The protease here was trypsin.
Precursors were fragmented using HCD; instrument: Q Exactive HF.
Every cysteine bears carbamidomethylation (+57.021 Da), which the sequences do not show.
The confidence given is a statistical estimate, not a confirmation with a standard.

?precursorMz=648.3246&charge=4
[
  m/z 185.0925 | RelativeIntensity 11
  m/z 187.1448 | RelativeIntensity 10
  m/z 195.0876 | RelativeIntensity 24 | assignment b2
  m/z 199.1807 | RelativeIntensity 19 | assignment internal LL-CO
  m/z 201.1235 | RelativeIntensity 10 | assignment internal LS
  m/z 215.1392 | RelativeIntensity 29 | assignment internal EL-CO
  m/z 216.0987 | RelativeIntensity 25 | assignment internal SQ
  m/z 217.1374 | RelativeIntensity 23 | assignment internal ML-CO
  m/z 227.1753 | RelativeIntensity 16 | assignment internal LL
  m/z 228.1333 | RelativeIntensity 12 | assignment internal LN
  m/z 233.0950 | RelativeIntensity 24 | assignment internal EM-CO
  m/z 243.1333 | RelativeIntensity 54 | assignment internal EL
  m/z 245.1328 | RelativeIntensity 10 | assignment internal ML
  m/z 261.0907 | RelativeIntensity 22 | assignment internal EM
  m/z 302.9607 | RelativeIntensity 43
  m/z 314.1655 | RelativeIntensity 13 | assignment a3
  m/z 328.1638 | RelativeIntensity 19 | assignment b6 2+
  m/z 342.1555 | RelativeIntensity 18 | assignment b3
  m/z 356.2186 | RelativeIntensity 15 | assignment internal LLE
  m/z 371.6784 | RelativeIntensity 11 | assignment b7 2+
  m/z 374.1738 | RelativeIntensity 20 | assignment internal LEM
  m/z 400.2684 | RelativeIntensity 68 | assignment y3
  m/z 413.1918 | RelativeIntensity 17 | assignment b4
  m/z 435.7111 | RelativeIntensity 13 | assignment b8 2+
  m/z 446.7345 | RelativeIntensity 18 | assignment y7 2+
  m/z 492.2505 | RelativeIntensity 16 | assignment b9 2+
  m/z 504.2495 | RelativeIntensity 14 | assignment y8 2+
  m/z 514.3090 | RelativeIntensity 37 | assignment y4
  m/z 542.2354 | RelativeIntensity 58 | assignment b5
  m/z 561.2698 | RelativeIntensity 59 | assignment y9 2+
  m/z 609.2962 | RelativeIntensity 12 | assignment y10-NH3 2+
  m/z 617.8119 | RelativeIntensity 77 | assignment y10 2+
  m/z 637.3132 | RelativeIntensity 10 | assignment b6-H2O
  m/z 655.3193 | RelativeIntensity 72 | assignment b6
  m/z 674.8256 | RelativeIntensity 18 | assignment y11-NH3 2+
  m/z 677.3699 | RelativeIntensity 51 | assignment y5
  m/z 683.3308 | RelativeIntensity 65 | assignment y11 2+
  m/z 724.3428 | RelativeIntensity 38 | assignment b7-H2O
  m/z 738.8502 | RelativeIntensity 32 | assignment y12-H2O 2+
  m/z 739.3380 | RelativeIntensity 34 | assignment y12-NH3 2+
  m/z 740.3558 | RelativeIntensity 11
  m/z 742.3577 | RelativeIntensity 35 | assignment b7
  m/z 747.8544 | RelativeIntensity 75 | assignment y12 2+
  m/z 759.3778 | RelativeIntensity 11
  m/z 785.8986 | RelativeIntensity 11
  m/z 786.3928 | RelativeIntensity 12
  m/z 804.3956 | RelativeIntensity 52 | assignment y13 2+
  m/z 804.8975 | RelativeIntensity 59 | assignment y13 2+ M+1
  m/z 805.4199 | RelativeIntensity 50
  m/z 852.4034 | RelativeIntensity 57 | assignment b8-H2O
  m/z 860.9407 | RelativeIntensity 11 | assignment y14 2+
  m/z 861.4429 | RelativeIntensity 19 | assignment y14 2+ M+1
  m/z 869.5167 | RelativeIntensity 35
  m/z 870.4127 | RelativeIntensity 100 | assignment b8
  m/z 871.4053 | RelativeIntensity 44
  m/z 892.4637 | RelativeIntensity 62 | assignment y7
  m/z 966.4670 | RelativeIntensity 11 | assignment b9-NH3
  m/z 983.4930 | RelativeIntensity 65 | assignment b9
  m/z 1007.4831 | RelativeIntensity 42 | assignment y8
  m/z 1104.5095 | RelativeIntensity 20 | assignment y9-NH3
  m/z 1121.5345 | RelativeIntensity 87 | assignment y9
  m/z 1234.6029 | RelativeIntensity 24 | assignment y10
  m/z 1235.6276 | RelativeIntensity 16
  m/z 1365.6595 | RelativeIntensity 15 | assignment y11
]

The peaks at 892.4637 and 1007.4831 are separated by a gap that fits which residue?
For a gap of 115.0194, the match is aspartate (D), with residue mass 115.0269.

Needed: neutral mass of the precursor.
First m/z − 1.00728, then × 4: 2589.269 Da.

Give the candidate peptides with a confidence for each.
1. GHFAELSQLLEMLNDSQYNPKR: very high, 99%

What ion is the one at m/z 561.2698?
m/z 561.2698 corresponds to y9 2+, i.e. the last 9 residues (NDSQYNPKR), charge 2+.

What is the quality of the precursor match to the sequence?
The error is +1.8 ppm, given a calculated m/z of 648.3234.

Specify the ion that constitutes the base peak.
The signal at m/z 870.4127 corresponds to b8, namely the first 8 residues (GHFAELSQ), charge 1+.

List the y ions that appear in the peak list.
y3, y4, y5, y7, y8, y9, y10, y11, y12, y13 and y14.